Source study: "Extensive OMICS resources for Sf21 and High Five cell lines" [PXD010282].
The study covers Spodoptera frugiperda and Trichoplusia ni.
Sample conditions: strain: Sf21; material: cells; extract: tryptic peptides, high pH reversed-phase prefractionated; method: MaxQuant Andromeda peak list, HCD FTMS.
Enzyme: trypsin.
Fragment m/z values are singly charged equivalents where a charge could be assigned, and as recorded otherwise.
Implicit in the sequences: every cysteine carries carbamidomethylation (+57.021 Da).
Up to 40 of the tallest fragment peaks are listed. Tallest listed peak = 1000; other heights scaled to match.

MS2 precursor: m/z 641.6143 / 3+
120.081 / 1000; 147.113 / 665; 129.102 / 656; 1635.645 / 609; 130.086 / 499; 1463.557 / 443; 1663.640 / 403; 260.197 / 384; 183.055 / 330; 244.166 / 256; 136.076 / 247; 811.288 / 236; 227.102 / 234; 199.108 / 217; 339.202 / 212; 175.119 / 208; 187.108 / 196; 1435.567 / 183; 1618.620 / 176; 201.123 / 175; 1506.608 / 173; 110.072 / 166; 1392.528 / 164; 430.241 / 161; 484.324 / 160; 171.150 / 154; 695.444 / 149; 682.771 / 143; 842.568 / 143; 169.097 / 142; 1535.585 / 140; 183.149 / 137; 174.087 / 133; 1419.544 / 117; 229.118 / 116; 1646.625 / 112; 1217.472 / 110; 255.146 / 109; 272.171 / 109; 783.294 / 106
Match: NSTNVEQAFMTMAAEIK, carrying a calcium ion in place of two protons (+37.947 Da) at an undetermined site
Reliability: uncertain
Measured neutral mass: 1921.821 Da
Peaks accounted for:
147.11 → y1
260.20 → y2
811.29 → b7
1392.53 → b12
1463.56 → b13
1663.64 → b15
129.10 → y1-H2O
130.09 → y1-NH3
1646.63 → b15-NH3
174.09 → a2
783.29 → a7
1435.57 → a13
1635.65 → a15
120.08 → Imm-F